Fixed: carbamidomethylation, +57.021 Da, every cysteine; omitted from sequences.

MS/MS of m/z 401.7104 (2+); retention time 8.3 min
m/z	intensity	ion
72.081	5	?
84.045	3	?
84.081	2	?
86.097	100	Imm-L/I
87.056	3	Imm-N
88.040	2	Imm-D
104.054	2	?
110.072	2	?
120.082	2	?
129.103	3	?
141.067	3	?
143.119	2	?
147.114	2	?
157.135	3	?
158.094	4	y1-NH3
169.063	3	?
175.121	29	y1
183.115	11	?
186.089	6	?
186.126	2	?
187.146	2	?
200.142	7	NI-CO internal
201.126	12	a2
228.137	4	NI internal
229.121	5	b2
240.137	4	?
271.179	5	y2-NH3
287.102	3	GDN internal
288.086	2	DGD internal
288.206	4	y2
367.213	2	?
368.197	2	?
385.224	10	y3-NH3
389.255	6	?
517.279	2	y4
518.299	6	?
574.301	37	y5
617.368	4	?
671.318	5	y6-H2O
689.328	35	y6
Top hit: LDGDNIR
Certainty: confident
Formula: C32H55N11O13; Calculated monoisotopic mass: 801.3981 Da; Precursor mass error: +10.2 ppm; Bond coverage: 5 of 6; Organism: Saccharomyces cerevisiae; Observed mass: 801.406 Da; Residues whose order the peaks leave open: D4-N5

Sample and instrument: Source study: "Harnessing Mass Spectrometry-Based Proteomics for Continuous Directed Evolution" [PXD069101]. Sample organism: Saccharomyces cerevisiae. Sample details: method: nano C18 LC, Orbitrap Fusion DDA, label-free. The sample was digested using trypsin. The spectra were recorded with HCD fragmentation.